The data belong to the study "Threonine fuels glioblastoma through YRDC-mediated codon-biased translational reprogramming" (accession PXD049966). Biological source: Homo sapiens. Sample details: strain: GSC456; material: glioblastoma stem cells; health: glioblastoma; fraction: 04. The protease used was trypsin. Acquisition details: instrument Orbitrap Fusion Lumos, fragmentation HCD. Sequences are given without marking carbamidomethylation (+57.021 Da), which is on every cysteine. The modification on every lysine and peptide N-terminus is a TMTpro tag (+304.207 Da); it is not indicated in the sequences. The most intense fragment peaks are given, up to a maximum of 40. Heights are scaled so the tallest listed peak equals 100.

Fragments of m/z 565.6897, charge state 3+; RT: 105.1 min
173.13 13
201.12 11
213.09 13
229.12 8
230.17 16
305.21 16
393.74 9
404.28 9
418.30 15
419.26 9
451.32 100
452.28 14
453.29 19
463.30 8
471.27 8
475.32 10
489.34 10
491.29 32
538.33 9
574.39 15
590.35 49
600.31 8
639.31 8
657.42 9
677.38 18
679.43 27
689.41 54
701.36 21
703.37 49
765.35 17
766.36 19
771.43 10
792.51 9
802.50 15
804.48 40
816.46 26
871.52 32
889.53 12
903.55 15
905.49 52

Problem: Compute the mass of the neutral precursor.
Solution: Multiplying (m/z − 1.00728) by 3 gives a neutral mass of 1694.047 Da.

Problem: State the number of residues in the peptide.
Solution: 10 residues in total.

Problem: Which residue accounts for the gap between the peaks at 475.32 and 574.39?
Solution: The match is valine (V): gap 99.07, residue mass 99.07.

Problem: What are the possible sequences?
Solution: VAVTEVIDLK
Probability: 99%

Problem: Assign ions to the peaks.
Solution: 305.21 [whole tag] | 404.28 [b1] | 451.32 [y1] | 475.32 [b2] | 574.39 [b3] | 657.42 [b4-H2O] | 679.43 [y3] | 792.51 [y4] | 804.48 [b5] | 903.55 [b6]

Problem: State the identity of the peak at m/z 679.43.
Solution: m/z 679.43 is assigned as y3, that is, the last 3 residues (DLK), charge 1+.

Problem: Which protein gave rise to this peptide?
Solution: Protein bicaudal D homolog 1 (BICD1, Q96G01), residues 422 to 431.